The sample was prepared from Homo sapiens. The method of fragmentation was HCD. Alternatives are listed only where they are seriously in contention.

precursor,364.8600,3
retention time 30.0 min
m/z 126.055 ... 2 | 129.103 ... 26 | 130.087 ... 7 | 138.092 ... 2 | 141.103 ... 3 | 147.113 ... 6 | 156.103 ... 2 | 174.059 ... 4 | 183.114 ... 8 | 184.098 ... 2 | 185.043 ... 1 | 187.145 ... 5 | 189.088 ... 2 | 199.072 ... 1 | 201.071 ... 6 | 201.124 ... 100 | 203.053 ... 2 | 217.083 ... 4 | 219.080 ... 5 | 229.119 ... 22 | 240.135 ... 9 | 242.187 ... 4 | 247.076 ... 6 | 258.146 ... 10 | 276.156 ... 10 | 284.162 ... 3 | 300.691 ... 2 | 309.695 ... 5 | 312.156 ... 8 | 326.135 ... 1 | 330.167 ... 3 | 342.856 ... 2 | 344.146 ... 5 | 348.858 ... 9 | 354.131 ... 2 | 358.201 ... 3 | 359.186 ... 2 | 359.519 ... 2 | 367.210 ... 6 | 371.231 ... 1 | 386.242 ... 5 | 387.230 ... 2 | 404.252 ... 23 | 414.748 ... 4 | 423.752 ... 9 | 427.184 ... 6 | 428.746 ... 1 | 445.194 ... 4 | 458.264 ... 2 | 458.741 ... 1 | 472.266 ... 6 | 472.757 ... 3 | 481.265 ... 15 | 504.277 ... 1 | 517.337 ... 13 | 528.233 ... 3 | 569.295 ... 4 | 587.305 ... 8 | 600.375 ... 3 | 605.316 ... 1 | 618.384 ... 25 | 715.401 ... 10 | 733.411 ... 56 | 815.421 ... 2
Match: MDLDTIKEK
Confidence: 99%
Modifications: none | Intensity explained: 81% | Bond coverage: 8 of 8 | Protein: Complexin-4 (CPLX4, Q7Z7G2) | Position in protein: 133-141 | Species: Homo sapiens | Stretches of unproven order: none
Annotated peaks: {"129.103": "y1-H2O", "130.087": "y1-NH3", "147.113": "y1", "189.088": "internal DT-CO", "199.072": "internal DT-H2O", "201.124": "internal DL-CO", "217.083": "internal DT", "219.080": "a2", "229.119": "internal DL", "242.187": "internal IK", "247.076": "b2", "258.146": "y2-H2O", "276.156": "y2", "300.691": "y5-H2O++", "309.695": "y5++", "312.156": "internal LDT-H2O", "330.167": "internal LDT", "344.146": "internal DLD", "358.201": "y6-H2O++", "359.186": "parent-NH3+++", "359.519": "parent-NH3+++ iso1", "367.210": "y6++", "371.231": "internal IKE", "386.242": "y3-H2O", "404.252": "y3", "414.748": "y7-H2O++", "423.752": "y7++", "445.194": "internal DLDT", "458.264": "internal DTIK", "472.757": "y8-NH3++", "481.265": "y8++", "517.337": "y4", "600.375": "y5-H2O", "618.384": "y5", "715.401": "y6-H2O", "733.411": "y6"}